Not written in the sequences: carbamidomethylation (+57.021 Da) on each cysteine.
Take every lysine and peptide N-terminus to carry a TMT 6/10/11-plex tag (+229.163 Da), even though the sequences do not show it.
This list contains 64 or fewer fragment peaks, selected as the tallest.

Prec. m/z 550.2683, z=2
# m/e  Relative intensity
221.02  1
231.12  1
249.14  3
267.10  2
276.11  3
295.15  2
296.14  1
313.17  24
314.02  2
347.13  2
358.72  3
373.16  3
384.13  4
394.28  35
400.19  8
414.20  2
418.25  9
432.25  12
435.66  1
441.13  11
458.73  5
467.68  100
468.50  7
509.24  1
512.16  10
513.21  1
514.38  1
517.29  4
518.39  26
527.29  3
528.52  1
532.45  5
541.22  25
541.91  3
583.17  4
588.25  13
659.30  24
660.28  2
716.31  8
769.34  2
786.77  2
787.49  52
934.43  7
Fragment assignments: 313.17 (y2), 384.13 (y3), 441.13 (y4), 512.16 (y5), 583.17 (y6), 517.29 (b3), 588.25 (b4), 659.30 (b5), 716.31 (b6), 787.49 (b7), 934.43 (b8), 541.22 (parent-H2O^2), 513.21 (y5 M+1), 660.28 (b5 M+1)
Putative IDs:
#1 GTEAAGAM[Oxidation]F 0.99
Modified residues: oxidation on M8
Precursor error: +0.2 ppm
Bonds covered: 6 of 8
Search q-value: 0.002
Protein match: Alpha-1-antitrypsin (SERPINA1, P01009)
Specificity: one end was not made by the enzyme

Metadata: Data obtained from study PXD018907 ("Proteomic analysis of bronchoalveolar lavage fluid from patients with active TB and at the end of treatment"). Sample source (organism): Homo sapiens. Cleavage enzyme: trypsin. Recorded with CID fragmentation (instrument: Orbitrap Fusion Lumos). The fragment scans are low resolution (about ±0.5 m/z).